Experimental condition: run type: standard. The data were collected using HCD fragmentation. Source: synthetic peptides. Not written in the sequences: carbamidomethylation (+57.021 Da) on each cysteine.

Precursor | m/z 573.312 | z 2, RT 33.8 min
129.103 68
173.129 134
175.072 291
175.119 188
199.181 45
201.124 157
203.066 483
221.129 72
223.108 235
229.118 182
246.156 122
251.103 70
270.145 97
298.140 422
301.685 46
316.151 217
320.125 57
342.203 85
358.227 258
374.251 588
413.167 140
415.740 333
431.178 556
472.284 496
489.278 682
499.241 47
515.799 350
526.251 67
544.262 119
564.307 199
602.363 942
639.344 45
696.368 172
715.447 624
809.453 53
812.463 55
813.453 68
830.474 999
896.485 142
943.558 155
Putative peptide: DSLDLLDKAR
Conf.: 0.99
PTMs: none
Formula: C48H84N14O18
Backbone bonds with an ion: 9 of 9
Observed mass: 1144.609 Da
Residues the ladder does not order: none
Fragment annotation: internal SL-CO at 173.13, a2 at 175.07, y1 at 175.12, internal SL at 201.12, b2 at 203.07, internal LD at 229.12, y2 at 246.16, b3-H2O at 298.14, y5++ at 301.69, b3 at 316.15, internal LDL at 342.20, y6++ at 358.23, y3 at 374.25, b4-H2O at 413.17, y7++ at 415.74, b4 at 431.18, y8++ at 472.28, y4 at 489.28, y9++ at 515.80, b5-H2O at 526.25, b5 at 544.26, prec-H2O++ at 564.31, y5 at 602.36, y6 at 715.45, y7-H2O at 812.46, y7-NH3 at 813.45, y7 at 830.47, y8 at 943.56